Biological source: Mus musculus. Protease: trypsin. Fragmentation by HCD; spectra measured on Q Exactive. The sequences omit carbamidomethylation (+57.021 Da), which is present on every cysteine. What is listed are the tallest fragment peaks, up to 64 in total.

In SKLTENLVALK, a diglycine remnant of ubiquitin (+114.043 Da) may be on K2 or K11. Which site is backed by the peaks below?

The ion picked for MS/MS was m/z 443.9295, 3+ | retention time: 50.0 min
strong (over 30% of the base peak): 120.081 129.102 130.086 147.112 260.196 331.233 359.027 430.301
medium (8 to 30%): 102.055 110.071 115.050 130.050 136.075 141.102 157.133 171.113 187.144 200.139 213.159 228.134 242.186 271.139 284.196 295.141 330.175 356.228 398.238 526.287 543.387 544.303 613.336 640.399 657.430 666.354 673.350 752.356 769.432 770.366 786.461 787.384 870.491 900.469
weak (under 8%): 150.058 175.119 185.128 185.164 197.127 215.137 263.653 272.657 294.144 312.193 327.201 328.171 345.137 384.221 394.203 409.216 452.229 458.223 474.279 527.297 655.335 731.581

site: K2 | peptide: SK[+114.0429]LTENLVALK. Take y1 at 147.112, y3 at 331.233 and y4 at 430.301: this evidence fits K2 and not K11.

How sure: confident, 99%
Fragment matches: imm E (102.055); y1-H2O (129.102); y1-NH3 (130.086); y1 (147.112); internal-AL-CO (157.133); internal-VA (171.113); internal-AL (185.128); internal-LV-CO (185.164); internal-LT-CO (187.144); internal-LT-H2O (197.127); internal-NL-CO (200.139); internal-LV (213.159); internal-LT (215.137); internal-NL (228.134); y2-H2O (242.186); y2 (260.196); b4-H2O^2 (263.653); b4^2 (272.657); internal-LVA (284.196); internal-NLV (327.201); b5-H2O^2 (328.171); b2 (330.175); y3 (331.233); internal-TEN (345.137); internal-K[+114.0429]L (356.228); b6^2 (394.203); internal-NLVA (398.238); y4 (430.301); internal-LTEN (458.223); y5 (543.387); b4 (544.303); y6-NH3 (640.399); b5-H2O (655.335); y6 (657.430); b5 (673.350); y7-NH3 (769.432); b6-NH3 (770.366); y7 (786.461); b6 (787.384); y8-NH3 (870.491); b7 (900.469)